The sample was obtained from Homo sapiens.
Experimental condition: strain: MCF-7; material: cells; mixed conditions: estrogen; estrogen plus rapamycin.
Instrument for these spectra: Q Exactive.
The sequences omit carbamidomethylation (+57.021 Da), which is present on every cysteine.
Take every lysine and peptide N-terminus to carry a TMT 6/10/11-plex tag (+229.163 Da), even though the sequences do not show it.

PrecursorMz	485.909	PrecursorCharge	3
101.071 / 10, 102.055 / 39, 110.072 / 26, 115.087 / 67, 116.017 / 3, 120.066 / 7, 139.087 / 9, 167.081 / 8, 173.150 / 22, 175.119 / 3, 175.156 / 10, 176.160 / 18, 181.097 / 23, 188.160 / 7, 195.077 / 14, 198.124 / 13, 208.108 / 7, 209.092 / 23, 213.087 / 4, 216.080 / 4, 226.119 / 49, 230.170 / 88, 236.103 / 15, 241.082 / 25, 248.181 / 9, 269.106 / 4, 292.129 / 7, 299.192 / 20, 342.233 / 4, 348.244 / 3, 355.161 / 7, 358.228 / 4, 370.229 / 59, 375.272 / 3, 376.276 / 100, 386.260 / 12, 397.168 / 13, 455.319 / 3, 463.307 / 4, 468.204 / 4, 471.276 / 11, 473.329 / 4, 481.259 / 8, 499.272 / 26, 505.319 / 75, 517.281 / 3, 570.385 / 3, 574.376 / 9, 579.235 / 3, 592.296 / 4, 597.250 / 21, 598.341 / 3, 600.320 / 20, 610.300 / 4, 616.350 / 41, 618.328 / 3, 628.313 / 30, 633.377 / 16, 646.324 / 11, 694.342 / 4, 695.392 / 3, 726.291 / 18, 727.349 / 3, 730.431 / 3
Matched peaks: 376.28: y1, 505.32: y2, 633.38: y3, 730.43: y4, 397.17: b1, 468.20: b2, 597.25: b3, 726.29: b4, 616.35: y3-NH3, 370.23: b2-H3PO4, 499.27: b3-H3PO4, 579.24: b3-H2O, 628.31: b4-H3PO4, 355.16: internal EPQ, 101.07: imm Q, 102.06: imm E, 230.17: intact tag
Candidates, best first:
1. S(ph)AEEPQEK [99%]
Elemental formula: C53[13C]8H101N12[15N]2O24P | Monoisotopic mass: 1454.7060 Da | Backbone bonds with an ion: 7 of 7 | Organism: Homo sapiens